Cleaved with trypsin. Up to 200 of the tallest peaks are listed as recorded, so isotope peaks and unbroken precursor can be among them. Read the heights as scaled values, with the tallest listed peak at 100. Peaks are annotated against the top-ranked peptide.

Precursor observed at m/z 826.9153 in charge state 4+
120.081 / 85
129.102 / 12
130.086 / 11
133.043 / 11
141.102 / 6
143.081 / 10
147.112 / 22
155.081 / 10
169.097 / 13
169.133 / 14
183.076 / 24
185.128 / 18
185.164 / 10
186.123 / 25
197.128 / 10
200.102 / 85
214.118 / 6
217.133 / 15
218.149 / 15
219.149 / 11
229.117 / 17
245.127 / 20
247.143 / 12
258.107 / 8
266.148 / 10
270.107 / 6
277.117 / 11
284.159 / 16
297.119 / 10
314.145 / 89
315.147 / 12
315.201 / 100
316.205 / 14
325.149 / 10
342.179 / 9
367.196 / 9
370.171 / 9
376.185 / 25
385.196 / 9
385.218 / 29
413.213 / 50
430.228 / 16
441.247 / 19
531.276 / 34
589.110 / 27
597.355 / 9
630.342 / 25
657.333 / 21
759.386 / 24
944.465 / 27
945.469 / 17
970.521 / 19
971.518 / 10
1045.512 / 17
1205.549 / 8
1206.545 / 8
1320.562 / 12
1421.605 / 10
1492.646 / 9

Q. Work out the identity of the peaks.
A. y1 (147.112); y2 (218.149); y3 (315.201); y4 (430.228); y5 (531.276); y6 (630.342); y7 (759.386); y9 (944.465); y10 (1045.512); y11 (1205.549); y12 (1320.562); y13 (1421.605); y14 (1492.646); b2 (200.102); b3 (314.145); b4 (413.213); b6 (657.333); y1-H2O (129.102); y1-NH3 (130.086); b2-NH3 (183.076); b3-NH3 (297.119); a4 (385.218); int PA-CO (141.102); int AA (143.081); int PA (169.097); int VP-CO (169.133); int IA (185.128); int NV-CO (186.123); int VP (197.128); int NV (214.118); int PF-CO (217.133); int FV-CO (219.149); int VE (229.117); int PF (245.127); int FV (247.143); int QE (258.107); int PVS-H2O (266.148); int EF (277.117); int PVS (284.159); int QNV (342.179); int VEF (376.185); int VPFP (441.247); int PVSTLV (597.355); immonium F (120.081); immonium C(cam) (133.043); b3 isotope (315.147); y3 isotope (316.205); y9 isotope (945.469); y11 isotope (1206.545)

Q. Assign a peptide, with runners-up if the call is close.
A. AQNVPFPVSTLVEFVIAATDC[+57.0215]TGQEVTDPAK
Est. probability: 0.99
Lower-ranked matches: none

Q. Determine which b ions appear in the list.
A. b2, b3, b4 and b6.